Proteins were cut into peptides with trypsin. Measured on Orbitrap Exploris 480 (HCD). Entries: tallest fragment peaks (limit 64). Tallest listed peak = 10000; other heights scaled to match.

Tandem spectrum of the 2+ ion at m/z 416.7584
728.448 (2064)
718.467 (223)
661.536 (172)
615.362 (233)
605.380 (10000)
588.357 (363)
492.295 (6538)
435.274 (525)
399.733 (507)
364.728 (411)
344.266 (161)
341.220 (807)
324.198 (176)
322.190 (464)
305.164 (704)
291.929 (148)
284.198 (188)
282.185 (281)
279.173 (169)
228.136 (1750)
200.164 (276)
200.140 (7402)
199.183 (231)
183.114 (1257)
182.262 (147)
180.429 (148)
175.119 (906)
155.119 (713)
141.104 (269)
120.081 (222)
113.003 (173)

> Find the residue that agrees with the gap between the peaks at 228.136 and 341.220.
The gap comes to 113.084. The residue that fits is leucine or isoleucine (L/I), residue mass 113.084.

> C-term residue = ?
It is arginine (R).

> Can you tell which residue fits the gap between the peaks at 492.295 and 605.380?
The peaks are 113.085 apart, matching leucine or isoleucine (L/I) with residue mass 113.084.

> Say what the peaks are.
120.081: imm(F), 175.119: y1, 200.140: a2, 228.136: b2, 284.198: internal-LLG, 305.164: y2-NH3, 322.190: y2, 341.220: b3, 435.274: y3, 492.295: y4, 588.357: y5-NH3, 605.380: y5, 718.467: y6

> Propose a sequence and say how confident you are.
NLLGLFR - 0.99

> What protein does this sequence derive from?
Malate synthase G (glcB, A0A4P6HMY8, Solidesulfovibrio carbinolicus), residues 291 to 297.

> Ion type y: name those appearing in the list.
y1, y2, y3, y4, y5 and y6.

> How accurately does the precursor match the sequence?
Theoretical m/z = 416.7556, thus error = +6.7 ppm.